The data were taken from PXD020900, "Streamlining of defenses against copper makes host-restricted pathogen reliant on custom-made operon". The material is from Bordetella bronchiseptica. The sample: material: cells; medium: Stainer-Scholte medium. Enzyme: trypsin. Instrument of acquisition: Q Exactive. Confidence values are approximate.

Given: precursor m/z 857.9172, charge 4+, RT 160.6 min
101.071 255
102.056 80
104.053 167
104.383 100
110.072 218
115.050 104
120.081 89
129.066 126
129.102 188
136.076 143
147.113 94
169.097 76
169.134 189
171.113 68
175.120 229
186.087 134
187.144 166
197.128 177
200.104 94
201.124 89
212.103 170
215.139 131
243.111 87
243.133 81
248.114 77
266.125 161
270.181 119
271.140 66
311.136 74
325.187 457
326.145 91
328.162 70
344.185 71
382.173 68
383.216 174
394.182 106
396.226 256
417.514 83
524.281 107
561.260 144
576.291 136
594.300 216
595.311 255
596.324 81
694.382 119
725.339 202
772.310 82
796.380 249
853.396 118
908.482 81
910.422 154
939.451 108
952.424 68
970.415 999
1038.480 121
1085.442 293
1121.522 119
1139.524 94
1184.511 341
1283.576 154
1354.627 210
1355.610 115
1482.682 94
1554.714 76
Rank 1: GAHGATVMAGGQTIEVAPVQAQAVVDPTGC(cam)GDAHR, probability 0.99
Modified residues: carbamidomethylation on C30
Elemental formula: C142H230N46O49S2
Monoisotopic mass: 3427.6361 Da
Matched intensity: 81%
Bond coverage: 21 of 34
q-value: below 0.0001
Organism: Bordetella bronchiseptica
Explained peaks:
y1+: 175.120
y3+: 383.216
y7+: 772.310
y9+: 970.415
y10+: 1085.442
y11+: 1184.511
y12+: 1283.576
y13+: 1354.627
y14+: 1482.682
y16+++: 561.260
y18++: 939.451
b2+: 129.066
b3+: 266.125
b5+: 394.182
b7+: 594.300
b8+: 725.339
b9+: 796.380
b10+: 853.396
b11+: 910.422
b12+: 1038.480
b13+: 1139.524
b3-H2O+: 248.114
b7-H2O+: 576.291
b13-H2O+: 1121.522
a2+: 101.071
internal GG: 115.050
internal AP: 169.097
internal PV-CO: 169.134
internal VA: 171.113
internal GQ: 186.087
internal TI-CO: 187.144
internal PV: 197.128
internal QA: 200.104
internal TV: 201.124
internal TI: 215.139
internal GGQ: 243.111
internal IE: 243.133
internal AVV: 270.181
internal AQA: 271.140
internal PVQ: 325.187
internal QAQ: 328.162
internal TIE: 344.185
internal APVQ: 396.226
internal PVQAQ: 524.281
Imm-E: 102.056
Imm-M: 104.053
Imm-H: 110.072